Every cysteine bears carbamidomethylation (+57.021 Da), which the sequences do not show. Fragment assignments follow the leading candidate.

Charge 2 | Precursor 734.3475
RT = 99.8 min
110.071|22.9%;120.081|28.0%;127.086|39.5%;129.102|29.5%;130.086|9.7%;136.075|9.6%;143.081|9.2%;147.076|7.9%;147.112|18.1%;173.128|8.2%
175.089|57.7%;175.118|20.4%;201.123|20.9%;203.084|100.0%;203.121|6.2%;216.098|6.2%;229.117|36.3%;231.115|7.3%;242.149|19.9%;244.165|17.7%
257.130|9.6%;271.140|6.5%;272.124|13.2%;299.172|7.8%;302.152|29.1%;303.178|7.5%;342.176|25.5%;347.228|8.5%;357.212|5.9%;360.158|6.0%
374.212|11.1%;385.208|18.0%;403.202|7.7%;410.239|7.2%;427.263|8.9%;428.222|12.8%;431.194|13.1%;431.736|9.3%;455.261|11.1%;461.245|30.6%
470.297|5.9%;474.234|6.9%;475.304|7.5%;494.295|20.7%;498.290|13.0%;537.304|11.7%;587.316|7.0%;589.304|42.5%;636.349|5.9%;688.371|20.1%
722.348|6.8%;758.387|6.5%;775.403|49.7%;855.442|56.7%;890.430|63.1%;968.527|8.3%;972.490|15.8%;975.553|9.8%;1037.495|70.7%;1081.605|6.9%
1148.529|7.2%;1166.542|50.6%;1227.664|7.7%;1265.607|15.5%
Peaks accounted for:
* 175.118 = y1
* 303.178 = y2
* 374.212 = y3
* 461.245 = y4
* 589.304 = y5
* 688.371 = y6
* 775.403 = y7
* 890.430 = y8
* 1037.495 = y9
* 1166.542 = y10
* 1265.607 = y11
* 203.084 = b2
* 302.152 = b3
* 431.194 = b4
* 1148.529 = y10-18
* 175.089 = a2
* 403.202 = a4
* 201.123 = internal-VE-28
* 203.121 = internal-MV-28
* 216.098 = internal-QS
* 229.117 = internal-VE
* 231.115 = internal-MV
* 360.158 = internal-MVE
* 120.081 = immonium F
Plausible peptides:
1. AMVEFDSVQSAQR 99%
Mods: none | Formula: C61H98N18O22S | Calculated mass: 1466.6824 Da | Matched intensity: 57% | Bond coverage: 11 of 12 | Protein match: Heterogeneous nuclear ribonucleoprotein L (HNRNPL, P14866) | Protein's organism: Homo sapiens | Order not shown by the fragments: A1-M2

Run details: The biological material was derived from Homo sapiens. Sample details: strain: K562; treatment: none (nuclear proteome); extract: nuclear extract, FASP digest; method: label-free, UPS2 spike-in. The technique used to fragment the peptides was HCD.